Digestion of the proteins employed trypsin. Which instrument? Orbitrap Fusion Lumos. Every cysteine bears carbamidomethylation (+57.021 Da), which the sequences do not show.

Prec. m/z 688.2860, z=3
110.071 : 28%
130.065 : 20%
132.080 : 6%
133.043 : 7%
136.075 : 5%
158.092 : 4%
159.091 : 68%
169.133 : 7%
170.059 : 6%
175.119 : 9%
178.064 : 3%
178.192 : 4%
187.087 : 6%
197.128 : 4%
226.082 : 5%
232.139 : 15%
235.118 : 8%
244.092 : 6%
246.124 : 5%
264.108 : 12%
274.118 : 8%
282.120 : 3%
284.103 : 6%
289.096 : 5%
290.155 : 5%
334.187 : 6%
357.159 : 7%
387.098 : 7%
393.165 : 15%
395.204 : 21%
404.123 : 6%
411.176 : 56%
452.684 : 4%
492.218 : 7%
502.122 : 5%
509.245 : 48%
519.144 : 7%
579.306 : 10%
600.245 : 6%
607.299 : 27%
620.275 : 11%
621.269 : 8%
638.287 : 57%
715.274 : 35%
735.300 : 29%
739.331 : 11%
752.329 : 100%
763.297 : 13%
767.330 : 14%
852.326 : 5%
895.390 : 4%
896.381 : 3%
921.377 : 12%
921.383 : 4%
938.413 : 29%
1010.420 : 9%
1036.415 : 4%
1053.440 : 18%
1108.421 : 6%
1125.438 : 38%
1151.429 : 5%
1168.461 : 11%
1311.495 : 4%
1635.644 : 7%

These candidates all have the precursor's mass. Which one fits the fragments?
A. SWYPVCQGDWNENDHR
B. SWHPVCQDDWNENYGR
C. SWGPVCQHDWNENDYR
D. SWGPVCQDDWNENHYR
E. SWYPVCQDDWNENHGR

Answer: B, SWHPVCQDDWNENYGR. Looking at matched b and y ions, we get 3 for A, 16 for B, 3 for C, 3 for D and 6 for E.

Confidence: high
Marked peaks:
- 175.12: y1
- 232.14: y2
- 395.20: y3
- 509.25: y4
- 638.29: y5
- 752.33: y6
- 938.41: y7
- 1053.44: y8
- 1168.46: y9
- 274.12: b2
- 411.18: b3
- 607.30: b5
- 767.33: b6
- 895.39: b7
- 1010.42: b8
- 1125.44: b9
- 158.09: y1-NH3
- 492.22: y4-NH3
- 620.28: y5-H2O
- 621.27: y5-NH3
- 735.30: y6-NH3
- 921.38: y7-NH3
- 1036.42: y8-NH3
- 1151.43: y9-NH3
- 1635.64: y13-NH3
- 393.17: b3-H2O
- 1108.42: b9-NH3
- 246.12: a2
- 579.31: a5
- 739.33: a6
- 169.13: PV-CO internal
- 197.13: PV internal
- 235.12: HP internal
- 244.09: QD internal
- 289.10: CQ internal
- 334.19: HPV internal
- 357.16: PVC internal
- 404.12: CQD internal
- 600.25: PVCQD internal
- 715.27: PVCQDD internal
- 110.07: Imm-H
- 133.04: Imm-C(cam)
- 136.08: Imm-Y
- 159.09: Imm-W